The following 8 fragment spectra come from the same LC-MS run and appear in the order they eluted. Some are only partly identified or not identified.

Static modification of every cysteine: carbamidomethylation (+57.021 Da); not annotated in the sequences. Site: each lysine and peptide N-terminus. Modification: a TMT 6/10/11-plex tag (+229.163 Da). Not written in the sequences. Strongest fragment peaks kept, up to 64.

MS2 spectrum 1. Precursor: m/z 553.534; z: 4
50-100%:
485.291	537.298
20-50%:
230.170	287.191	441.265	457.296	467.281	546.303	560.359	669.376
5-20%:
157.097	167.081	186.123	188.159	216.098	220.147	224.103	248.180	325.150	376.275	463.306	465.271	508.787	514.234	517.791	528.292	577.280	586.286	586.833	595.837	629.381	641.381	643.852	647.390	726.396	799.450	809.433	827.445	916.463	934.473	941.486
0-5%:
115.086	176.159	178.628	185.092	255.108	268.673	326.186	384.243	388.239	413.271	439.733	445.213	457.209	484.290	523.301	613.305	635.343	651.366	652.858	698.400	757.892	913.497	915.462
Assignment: GPTPSGTNVGSS(ph)GRSPSK
Estimated confidence: 45%
Alternative assignments: GPTPSGTNVGSSGRS(ph)PSK, 45%; GPTPSGTNVGS(ph)SGRSPSK, 5%
Positional isomers that this scan does not fully resolve.
Identified fragments for the leading candidate: 485.29 -> b3, 537.30 -> y9-H3PO4++, 560.36 -> y3, 230.17 -> whole tag, 457.30 -> a3, 287.19 -> b1, 467.28 -> b3-H2O, 669.38 -> b5, 726.40 -> b6, 941.49 -> b8, 376.28 -> y1, 586.29 -> y9++, 586.83 -> y10-H3PO4++, 809.43 -> b7-H2O, 641.38 -> a5, 827.45 -> b7, 629.38 -> y4-H2O, 508.79 -> y8-H3PO4++, 465.27 -> y7-H3PO4++, 799.45 -> a7, 643.85 -> y11-H3PO4++, 167.08 -> int PS-H2O, 647.39 -> y4, 157.10 -> int VG, 463.31 -> y2, 577.28 -> y9-H2O++, 216.10 -> int TN, 384.24 -> b2, 698.40 -> a6, 913.50 -> a8, 185.09 -> int PS, 651.37 -> b5-H2O

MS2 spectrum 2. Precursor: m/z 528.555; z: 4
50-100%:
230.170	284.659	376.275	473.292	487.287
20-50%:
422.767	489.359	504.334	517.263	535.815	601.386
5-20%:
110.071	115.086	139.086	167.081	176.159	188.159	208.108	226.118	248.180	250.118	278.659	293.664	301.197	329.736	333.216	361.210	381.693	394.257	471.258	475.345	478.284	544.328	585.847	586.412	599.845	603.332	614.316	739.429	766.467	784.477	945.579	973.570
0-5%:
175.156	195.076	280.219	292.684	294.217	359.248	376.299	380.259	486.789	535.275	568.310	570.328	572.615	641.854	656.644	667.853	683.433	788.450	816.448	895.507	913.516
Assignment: KAEGEPQEES(-h2o)PLK
Estimated confidence: 85%
Alternative assignments: KAEGEPQEE(-h2o)SPLK, 5%
Positional isomers that this scan does not fully resolve.
Calculated monoisotopic mass: 2110.1879 Da; Explained intensity: 43%; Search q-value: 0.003
Identified fragments for the leading candidate: 376.28 -> y1, 487.29 -> b5++, 230.17 -> whole tag, 422.77 -> b4++, 489.36 -> y2, 535.82 -> b6++, 394.26 -> b3++, 599.85 -> b7++, 973.57 -> b5, 329.74 -> b2++, 586.41 -> y3, 945.58 -> a5, 478.28 -> b5-H2O++, 784.48 -> y5, 766.47 -> y5-H2O, 913.52 -> y6, 294.22 -> b1++, 359.25 -> y1-NH3, 895.51 -> y6-H2O

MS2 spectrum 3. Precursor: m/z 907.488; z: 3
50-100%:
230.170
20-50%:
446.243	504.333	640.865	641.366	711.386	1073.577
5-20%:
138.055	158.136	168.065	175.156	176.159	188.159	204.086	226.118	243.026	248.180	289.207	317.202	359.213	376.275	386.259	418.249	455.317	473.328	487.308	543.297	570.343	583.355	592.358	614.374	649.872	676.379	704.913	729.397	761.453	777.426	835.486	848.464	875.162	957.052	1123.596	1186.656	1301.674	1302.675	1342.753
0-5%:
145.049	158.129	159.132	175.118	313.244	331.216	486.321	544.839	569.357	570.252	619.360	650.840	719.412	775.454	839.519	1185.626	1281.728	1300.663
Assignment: SEPVS(ph)PKN(deam)GVLPQATGDQK
Estimated confidence: 90%
Calculated monoisotopic mass: 2719.4402 Da; Explained intensity: 65%
Identified fragments: 230.17 -> whole tag, 504.33 -> y2, 446.24 -> b2, 711.39 -> b5-H3PO4, 1073.58 -> y8, 641.37 -> b8-H3PO4++ iso1, 640.87 -> b8-H3PO4++, 418.25 -> a2, 376.28 -> y1, 1342.75 -> y11, 317.20 -> b1, 570.34 -> int PKN(deam), 848.46 -> y6, 777.43 -> y5, 676.38 -> y4, 289.21 -> a1, 487.31 -> y2-NH3, 226.12 -> int PQ, 543.30 -> b3, 1186.66 -> y9, 455.32 -> int PK, 583.36 -> b7-H3PO4++, 729.40 -> y12++, 619.36 -> y3, 486.32 -> y2-H2O, 839.52 -> int PKN(deam)GVL, 775.45 -> b11-H3PO4++, 570.25 -> int PQATGD

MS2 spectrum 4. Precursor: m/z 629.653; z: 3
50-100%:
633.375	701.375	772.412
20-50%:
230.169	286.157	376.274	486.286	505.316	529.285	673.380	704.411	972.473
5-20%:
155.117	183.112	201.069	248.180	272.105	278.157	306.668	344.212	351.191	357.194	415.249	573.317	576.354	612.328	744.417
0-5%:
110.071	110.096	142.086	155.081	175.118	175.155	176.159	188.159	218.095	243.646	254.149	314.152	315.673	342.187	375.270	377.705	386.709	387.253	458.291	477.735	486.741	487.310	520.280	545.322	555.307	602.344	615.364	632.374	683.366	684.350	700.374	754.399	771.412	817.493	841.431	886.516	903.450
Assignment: NAASGAAMS(ph)LAGAEK
Estimated confidence: 99%
Calculated monoisotopic mass: 1885.9375 Da; Explained intensity: 72%; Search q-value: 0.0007
Identified fragments: 701.38 -> b6, 633.38 -> y4, 772.41 -> b7, 376.27 -> y1, 230.17 -> whole tag, 704.41 -> y5, 972.47 -> b9-H3PO4, 505.32 -> y2, 673.38 -> a6, 486.29 -> b3, 415.25 -> b2, 576.35 -> y3, 573.32 -> b4, 344.21 -> b1, 744.42 -> a7, 612.33 -> b5-H2O, 387.25 -> a2, 487.31 -> y2-H2O, 903.45 -> b8, 555.31 -> b4-H2O, 545.32 -> a4, 683.37 -> b6-H2O, 615.36 -> y4-H2O, 458.29 -> a3, 754.40 -> b7-H2O, 684.35 -> b6-NH3, 886.52 -> y7-H3PO4, 817.49 -> y6

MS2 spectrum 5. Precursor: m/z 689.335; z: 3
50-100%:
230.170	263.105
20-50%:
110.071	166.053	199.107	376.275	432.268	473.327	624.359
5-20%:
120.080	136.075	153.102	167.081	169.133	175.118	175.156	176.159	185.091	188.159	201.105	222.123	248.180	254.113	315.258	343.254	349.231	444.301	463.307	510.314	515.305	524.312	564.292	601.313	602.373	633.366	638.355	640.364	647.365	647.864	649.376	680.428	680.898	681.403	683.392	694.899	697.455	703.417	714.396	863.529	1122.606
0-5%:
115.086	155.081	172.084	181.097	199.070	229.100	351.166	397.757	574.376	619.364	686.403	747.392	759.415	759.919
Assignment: LTPRPS(ph)PSPMIESTPM(ox)
Estimated confidence: 75%
Identified fragments: 263.11 -> y2, 230.17 -> whole tag, 199.11 -> y2-CH4SO, 166.05 -> y1, 432.27 -> b6-H3PO4++, 638.36 -> b10-H3PO4++, 444.30 -> b2, 343.25 -> b1, 564.29 -> b8-H2O++, 863.53 -> b6-H3PO4, 315.26 -> a1, 680.43 -> b4-NH3, 697.46 -> b4, 524.31 -> b8-H3PO4++, 694.90 -> b11-H3PO4++, 349.23 -> b4++, 759.92 -> b12-H3PO4++ iso1, 397.76 -> b5++, 759.42 -> b12-H3PO4++

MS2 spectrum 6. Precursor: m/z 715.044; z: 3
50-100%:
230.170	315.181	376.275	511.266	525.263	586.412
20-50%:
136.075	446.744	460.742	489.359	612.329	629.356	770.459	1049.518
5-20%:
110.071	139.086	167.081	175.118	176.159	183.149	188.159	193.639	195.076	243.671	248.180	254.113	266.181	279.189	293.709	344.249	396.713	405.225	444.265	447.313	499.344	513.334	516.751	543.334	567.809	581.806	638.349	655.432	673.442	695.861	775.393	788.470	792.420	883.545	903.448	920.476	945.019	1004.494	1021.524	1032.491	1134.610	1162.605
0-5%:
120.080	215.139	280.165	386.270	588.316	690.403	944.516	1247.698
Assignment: RNS(ph)DLLLLVDT(ph)HK via the M+1 peak
Estimated confidence: 45%
Identified fragments: 376.28 -> y1, 230.17 -> whole tag, 511.27 -> y6++, 1021.52 -> y6, 567.81 -> y7++, 1134.61 -> y7, 513.33 -> y2, 110.07 -> immonium H, 1004.49 -> y6-NH3, 193.64 -> b1++, 386.27 -> b1, 1247.70 -> y8

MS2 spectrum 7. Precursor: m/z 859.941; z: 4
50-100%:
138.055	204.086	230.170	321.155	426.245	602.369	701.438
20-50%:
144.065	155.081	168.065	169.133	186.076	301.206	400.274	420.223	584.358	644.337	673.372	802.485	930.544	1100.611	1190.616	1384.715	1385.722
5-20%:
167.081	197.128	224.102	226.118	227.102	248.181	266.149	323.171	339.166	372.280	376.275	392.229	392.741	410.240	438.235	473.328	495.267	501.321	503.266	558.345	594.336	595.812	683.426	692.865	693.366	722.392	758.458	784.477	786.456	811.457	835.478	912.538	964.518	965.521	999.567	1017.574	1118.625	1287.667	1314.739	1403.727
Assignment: unassigned

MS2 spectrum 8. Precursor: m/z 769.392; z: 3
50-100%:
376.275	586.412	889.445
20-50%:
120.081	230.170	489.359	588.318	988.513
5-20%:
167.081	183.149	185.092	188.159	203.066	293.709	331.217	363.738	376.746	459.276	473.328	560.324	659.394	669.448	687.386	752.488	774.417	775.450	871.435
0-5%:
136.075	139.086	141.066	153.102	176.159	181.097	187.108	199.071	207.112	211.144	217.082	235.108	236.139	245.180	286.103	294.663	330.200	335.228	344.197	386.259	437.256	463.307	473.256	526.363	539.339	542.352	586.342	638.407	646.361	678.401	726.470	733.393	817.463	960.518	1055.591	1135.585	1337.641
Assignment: TQEVSDVFSDTTT(ph)PIK
Estimated confidence: 98%
Calculated monoisotopic mass: 2305.1496 Da; Explained intensity: 79%
Identified fragments: 889.45 -> b6, 376.28 -> y1, 586.41 -> y3, 120.08 -> immonium F, 588.32 -> b3, 230.17 -> whole tag, 489.36 -> y2, 988.51 -> b7, 687.39 -> b4, 669.45 -> y4-H3PO4, 459.28 -> b2, 774.42 -> b5, 293.71 -> y3++, 331.22 -> b1, 183.15 -> int PI-CO, 871.44 -> b6-H2O, 203.07 -> int SD, 560.32 -> a3, 659.39 -> a4, 1135.59 -> b8, 1337.64 -> b10, 187.11 -> int VS, 960.52 -> a7, 335.23 -> y4-H3PO4++, 211.14 -> int PI, 217.08 -> int DT, 235.11 -> int FS, 199.07 -> int DT-H2O, 207.11 -> int FS-CO, 245.18 -> y2++

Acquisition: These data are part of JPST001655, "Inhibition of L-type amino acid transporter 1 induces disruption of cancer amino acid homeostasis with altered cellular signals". The material is from Homo sapiens. Tryptic phosphopeptides enriched by Fe(III)-IMAC, TMT 10-plex labeled, mixed, high pH C18 fractionated; nano LC-MS/MS on Q Exactive, MS2-based TMT quantitation. Experimental condition: material: biliary tract cancer cells; strain: KKU-100; time: 30 min; extract: Fe(III)-IMAC phosphopeptide enrichment. Proteolysis was carried out with trypsin. Measurements were performed with Q Exactive as the instrument.